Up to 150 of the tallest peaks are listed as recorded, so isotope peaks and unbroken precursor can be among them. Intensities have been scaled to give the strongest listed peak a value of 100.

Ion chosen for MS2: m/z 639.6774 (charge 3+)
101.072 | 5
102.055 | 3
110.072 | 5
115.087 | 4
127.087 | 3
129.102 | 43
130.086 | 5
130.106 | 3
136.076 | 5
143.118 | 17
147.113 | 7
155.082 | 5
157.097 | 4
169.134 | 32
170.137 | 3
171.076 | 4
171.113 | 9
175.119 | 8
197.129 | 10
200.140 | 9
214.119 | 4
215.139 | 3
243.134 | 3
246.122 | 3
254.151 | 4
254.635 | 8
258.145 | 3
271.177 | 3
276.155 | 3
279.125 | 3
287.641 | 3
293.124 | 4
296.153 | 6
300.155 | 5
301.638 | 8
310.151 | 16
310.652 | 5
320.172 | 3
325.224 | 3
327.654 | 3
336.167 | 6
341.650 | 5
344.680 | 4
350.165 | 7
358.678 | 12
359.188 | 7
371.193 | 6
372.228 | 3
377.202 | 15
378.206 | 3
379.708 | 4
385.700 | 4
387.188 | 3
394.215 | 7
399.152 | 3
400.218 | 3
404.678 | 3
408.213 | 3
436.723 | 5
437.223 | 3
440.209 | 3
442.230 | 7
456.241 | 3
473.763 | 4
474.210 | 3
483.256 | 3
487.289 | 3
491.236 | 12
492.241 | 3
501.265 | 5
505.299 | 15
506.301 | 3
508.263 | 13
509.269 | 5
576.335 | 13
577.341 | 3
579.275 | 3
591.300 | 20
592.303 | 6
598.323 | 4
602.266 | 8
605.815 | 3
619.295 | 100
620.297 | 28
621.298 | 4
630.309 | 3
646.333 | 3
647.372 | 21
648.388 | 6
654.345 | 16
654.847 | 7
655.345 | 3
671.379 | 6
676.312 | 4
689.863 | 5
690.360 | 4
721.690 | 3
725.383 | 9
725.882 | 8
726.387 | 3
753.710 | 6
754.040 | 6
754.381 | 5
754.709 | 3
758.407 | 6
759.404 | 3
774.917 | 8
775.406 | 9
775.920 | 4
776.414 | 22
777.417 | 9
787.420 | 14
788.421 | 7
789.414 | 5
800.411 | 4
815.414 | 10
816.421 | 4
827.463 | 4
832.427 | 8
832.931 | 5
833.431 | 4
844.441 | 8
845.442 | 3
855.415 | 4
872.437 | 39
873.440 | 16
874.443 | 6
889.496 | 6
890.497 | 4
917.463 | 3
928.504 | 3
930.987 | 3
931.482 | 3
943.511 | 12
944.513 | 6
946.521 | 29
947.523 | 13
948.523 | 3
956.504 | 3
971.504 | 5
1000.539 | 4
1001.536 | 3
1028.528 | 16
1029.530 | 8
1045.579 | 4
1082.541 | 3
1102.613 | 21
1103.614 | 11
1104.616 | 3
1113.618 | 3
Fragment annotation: 147.113 = y1+ +K | 276.155 = y2+ +E | 377.202 = y3+ +T | 505.299 = y4+ +K | 576.335 = y5+ +A | 647.372 = y6+ +A | 776.414 = y7+ +E | 889.496 = y8+ +L | 946.521 = y9+ +G | 473.763 = y9++ | 1045.579 = y10+ +V | 1102.613 = y11+ +G | 320.172 = b2+ +YR | 491.236 = b4+ +GN | 246.122 = b4++ | 619.295 = b5+ +Q | 310.151 = b5++ | 358.678 = b6++ +P | 815.414 = b7+ +V | 408.213 = b7++ | 872.437 = b8+ +G | 436.723 = b8++ | 971.504 = b9+ +V | 1028.528 = b10+ +G | 129.102 = y1-H2O+ | 130.086 = y1-NH3+ | 258.145 = y2-H2O+ | 487.289 = y4-H2O+ | 758.407 = y7-H2O+ | 379.708 = y7-H2O++ | 928.504 = y9-H2O+ | 474.210 = b4-NH3+ | 602.266 = b5-NH3+ | 301.638 = b5-NH3++ | 350.165 = b6-NH3++ | 855.415 = b8-NH3+ | 591.300 = a5+ | 787.420 = a7+ | 844.441 = a8+ | 943.511 = a9+ | 1000.539 = a10+ | 143.118 = GL-CO internal | 157.097 = VG internal | 169.134 = PV-CO internal | 171.113 = GL internal | 197.129 = PV internal | 200.140 = AK internal | 214.119 = GVG internal | 215.139 = LE-CO internal | 243.134 = LE internal | 254.151 = PVG internal | 271.177 = AAK internal | 300.155 = GLE internal | 371.193 = GLEA internal | 400.218 = EAAK internal | 101.072 = imm Q | 102.055 = imm E | 136.076 = imm Y | 130.106 = y1-H2O+ 13C | 170.137 = PV-CO internal 13C | 310.652 = b5++ 13C | 378.206 = y3+ 13C | 437.223 = b8++ 13C | 492.241 = b4+ 13C | 506.301 = y4+ 13C | 577.341 = y5+ 13C | 592.303 = a5+ 13C | 620.297 = b5+ 13C | 621.298 = b5+ 13C2 | 759.404 = y7-H2O+ 13C | 777.417 = y7+ 13C | 788.421 = a7+ 13C | 816.421 = b7+ 13C | 845.442 = a8+ 13C | 873.440 = b8+ 13C | 874.443 = b8+ 13C2 | 890.497 = y8+ 13C | 944.513 = a9+ 13C | 947.523 = y9+ 13C | 948.523 = y9+ 13C2 | 1001.536 = a10+ 13C | 1029.530 = b10+ 13C | 1103.614 = y11+ 13C | 1104.616 = y11+ 13C2
Candidate: YRGNQPVGVGLEAAKTEK
P(correct): 0.99
Other candidates: n/a
PTMs: none | Calculated mass: 1916.0116 Da | Precursor error: -0.6 ppm | Bond coverage: 15 of 17 | From protein: Thrombospondin-2 (THBS2, P35442) | Residues: 626-643 | Precursor neutral mass: 1916.010 Da | Stretches of unproven order: Y1-R2, G3-N4

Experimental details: This one is from Homo sapiens. The sample: material: cell culture supernatant; extract: secreted protein fraction; treatment: interleukin 1-beta; method: data-dependent LC-MS/MS, Q Exactive, label-free. The enzyme used for digestion was trypsin. Dissociation method: HCD.